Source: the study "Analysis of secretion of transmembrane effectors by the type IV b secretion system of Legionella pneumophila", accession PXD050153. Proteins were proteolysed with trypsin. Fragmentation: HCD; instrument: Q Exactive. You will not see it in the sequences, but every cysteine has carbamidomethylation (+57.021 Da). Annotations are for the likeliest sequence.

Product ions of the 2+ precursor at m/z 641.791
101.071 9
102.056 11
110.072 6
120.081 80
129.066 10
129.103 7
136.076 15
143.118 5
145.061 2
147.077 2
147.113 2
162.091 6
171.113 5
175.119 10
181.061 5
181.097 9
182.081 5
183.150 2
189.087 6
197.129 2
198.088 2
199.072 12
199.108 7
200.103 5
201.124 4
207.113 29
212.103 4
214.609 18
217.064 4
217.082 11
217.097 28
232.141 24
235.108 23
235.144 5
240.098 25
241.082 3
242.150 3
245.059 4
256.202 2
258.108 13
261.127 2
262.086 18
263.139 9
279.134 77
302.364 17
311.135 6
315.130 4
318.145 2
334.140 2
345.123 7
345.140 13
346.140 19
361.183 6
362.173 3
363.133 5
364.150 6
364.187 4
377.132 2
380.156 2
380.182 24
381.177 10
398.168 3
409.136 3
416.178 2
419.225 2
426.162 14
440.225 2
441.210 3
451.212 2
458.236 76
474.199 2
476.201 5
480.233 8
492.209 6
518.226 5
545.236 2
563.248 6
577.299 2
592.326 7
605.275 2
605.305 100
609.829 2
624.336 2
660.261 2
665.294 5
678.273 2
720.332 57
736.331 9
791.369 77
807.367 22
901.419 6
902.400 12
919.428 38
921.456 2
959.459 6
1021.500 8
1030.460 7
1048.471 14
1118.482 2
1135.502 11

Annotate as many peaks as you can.
175.12: y1 +R; 232.14: y2 +G; 361.18: y3 +E; 458.24: y4 +P; 605.31: y5 +F; 720.33: y6 +D; 791.37: y7 +A; 919.43: y8 +Q; 1048.47: y9 +E; 1135.50: y10 +S; 235.11: b2 +FS; 364.15: b3 +E; 492.21: b4 +Q; 563.25: b5 +A; 678.27: b6 +D; 440.23: y4-H2O; 441.21: y4-NH3; 901.42: y8-H2O; 902.40: y8-NH3; 451.21: y8-H2O 2+; 1030.46: y9-H2O; 1118.48: y10-NH3; 217.10: b2-H2O; 346.14: b3-H2O; 474.20: b4-H2O; 545.24: b5-H2O; 660.26: b6-H2O; 207.11: a2; 189.09: internal SE-CO; 199.07: internal SE-H2O; 200.10: internal QA; 217.08: internal SE; 240.10: internal EQ-H2O; 258.11: internal EQ; 315.13: internal QAD; 334.14: internal ADF; 345.14: internal SEQ; 416.18: internal SEQA; 101.07: imm Q; 102.06: imm E; 120.08: imm F

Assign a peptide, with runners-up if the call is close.
FSEQADFPEGR
Assignment confidence: almost certain
Also possible: none in contention

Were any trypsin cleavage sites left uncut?
None.